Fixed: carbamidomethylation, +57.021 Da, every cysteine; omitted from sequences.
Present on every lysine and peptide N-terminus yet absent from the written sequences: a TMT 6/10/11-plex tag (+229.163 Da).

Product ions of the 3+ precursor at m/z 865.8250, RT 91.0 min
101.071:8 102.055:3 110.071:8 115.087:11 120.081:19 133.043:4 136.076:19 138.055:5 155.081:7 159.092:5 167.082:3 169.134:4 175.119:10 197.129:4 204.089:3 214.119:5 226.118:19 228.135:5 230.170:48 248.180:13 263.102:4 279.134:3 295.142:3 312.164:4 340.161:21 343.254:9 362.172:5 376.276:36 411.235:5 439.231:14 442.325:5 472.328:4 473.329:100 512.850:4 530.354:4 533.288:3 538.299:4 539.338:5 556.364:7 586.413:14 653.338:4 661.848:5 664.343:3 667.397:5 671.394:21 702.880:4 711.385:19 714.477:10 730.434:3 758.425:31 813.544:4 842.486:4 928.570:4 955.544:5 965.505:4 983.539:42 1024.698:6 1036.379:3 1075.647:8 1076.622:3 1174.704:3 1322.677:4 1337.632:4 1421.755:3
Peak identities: 376.276 y1+ +K; 473.329 y2+ +P; 586.413 y3+ +I; 714.477 y4+ +Q; 813.544 y5+ +V; 928.570 y6+ +D; 1075.647 y7+ +F; 1174.704 y8+ +V; 343.254 b1+ +L; 442.325 b2+ +V; 556.364 b3+ +N; 671.394 b4+ +N[+0.9840]; 758.425 b5+ +S; 983.539 b7+ +PQ; 1322.677 b10+ +PQN; 1421.755 b11+ +V; 539.338 b3-NH3+; 730.434 a5+; 955.544 a7+; 214.119 internal VN; 226.118 internal PQ; 228.135 internal VQ; 263.102 internal FD; 340.161 internal PQN; 362.172 internal VFD; 439.231 internal PQNV; 538.299 internal PQNVV; 664.343 internal PQPQNV; 101.071 immonium Q; 120.081 immonium F; 230.170 whole tag
Call: LVNN[+0.9840]SPQPQNVVFDVQIPK
ID confidence: 98%
Modified residues: deamidation on N4; Formula: C112[13C]8H193N27[15N]2O34; Intensity explained: 71%; Cleavages seen: 15 of 18; Observed mass: 2594.453 Da; Order not shown by the fragments: P6-Q7, P8-N10

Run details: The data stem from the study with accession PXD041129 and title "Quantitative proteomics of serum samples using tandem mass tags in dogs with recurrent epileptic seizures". The analysed material came from Canis lupus. Conditions of this sample: material: serum. Protease: trypsin. The mass spectrometer used for acquisition was Q Exactive.